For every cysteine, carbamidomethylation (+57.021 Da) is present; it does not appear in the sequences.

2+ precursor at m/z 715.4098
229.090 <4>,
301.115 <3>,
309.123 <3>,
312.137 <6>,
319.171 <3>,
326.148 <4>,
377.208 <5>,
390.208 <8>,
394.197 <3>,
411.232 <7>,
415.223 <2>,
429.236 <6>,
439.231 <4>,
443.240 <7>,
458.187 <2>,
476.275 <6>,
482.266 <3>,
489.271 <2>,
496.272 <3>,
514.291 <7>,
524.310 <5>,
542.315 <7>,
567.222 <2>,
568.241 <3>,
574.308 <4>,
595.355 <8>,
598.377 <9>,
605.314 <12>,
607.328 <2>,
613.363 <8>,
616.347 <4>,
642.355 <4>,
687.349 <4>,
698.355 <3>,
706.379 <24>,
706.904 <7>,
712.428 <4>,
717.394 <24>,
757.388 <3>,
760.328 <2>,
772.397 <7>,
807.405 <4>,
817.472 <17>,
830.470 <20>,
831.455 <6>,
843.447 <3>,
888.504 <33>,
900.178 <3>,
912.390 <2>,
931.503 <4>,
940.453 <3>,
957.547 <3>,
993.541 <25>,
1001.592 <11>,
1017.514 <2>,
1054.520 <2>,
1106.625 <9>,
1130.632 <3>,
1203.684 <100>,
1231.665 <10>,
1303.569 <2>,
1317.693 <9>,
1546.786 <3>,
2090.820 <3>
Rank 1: VVTELAVLEVTEK [secure, 99%]
Elemental formula: C64H112N14O22
Mass error: -1.8 ppm
Share of listed intensity explained: 31%
Cleavages seen: 9 of 12
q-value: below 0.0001
Protein's organism: Flavobacterium johnsoniae
Precursor neutral mass: 1428.805 Da
Order taken from the database: T11-K13
Fragment ions: y3 = 377.208, y4 = 476.275, y5 = 605.314, y7 = 817.472, y8 = 888.504, y9 = 1001.592, y10 = 1130.632, y11 = 1231.665, y11^2 = 616.347, b4 = 429.236, b5 = 542.315, b6 = 613.363, b7 = 712.428, y11-H2O^2 = 607.328, b4-H2O = 411.232, b5-H2O = 524.310, b6-H2O = 595.355, prec-NH3^2 = 706.904, internal TELA = 415.223

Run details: Source species: Flavobacterium johnsoniae. The digesting enzyme was trypsin. Acquisition instrument: timsTOF Pro.